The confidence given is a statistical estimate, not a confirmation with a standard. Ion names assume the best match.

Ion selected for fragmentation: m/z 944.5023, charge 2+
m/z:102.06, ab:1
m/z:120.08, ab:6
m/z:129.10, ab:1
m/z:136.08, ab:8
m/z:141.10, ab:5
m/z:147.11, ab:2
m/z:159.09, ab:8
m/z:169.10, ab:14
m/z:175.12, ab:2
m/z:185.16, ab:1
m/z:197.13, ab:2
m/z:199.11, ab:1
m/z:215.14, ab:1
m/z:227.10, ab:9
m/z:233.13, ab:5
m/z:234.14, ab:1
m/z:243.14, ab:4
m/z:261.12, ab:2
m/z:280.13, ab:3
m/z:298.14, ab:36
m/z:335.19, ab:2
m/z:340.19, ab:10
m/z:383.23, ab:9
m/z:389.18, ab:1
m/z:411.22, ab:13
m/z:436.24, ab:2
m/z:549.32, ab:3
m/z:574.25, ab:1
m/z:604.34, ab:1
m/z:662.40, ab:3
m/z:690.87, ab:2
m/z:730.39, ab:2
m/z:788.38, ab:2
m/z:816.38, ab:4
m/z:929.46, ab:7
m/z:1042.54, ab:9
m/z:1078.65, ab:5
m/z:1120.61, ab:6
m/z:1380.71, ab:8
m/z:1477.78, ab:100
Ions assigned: 147.11 [y1] | 234.14 [y2] | 335.19 [y3] | 436.24 [y4] | 549.32 [y5] | 662.40 [y6] | 1120.61 [y10] | 690.87 [y12++] | 1477.78 [y13] | 169.10 [b2] | 298.14 [b3] | 411.22 [b4] | 129.10 [y1-H2O] | 730.39 [y13-H2O++] | 280.13 [b3-H2O] | 141.10 [a2] | 383.23 [a4] | 197.13 [internal LT-H2O] | 199.11 [internal PE-CO] | 215.14 [internal LT] | 227.10 [internal PE] | 233.13 [internal PY-CO] | 243.14 [internal EL] | 261.12 [internal PY] | 340.19 [internal PEL] | 574.25 [internal PPYTD] | 102.06 [E immonium] | 136.08 [Y immonium]
Sequence: APELPPYTDELLLTTSK
Posterior probability: 0.99
Calculated mass: 1886.9877 Da; Mass error: +1.2 ppm; Bonds covered: 11 of 16; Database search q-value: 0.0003; Taxon: Trypanosoma brucei; Residues the ladder does not order: A1-P2, P6-Y7, T8-L11

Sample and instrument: Sample species: Trypanosoma brucei. Experimental condition: material: cells; time: bloodstream form. Peptides were produced with trypsin as the protease. Note that the instrument was Q Exactive. Peaks come from MaxQuant's processed lists, in which most multiply charged fragments are given as 1+.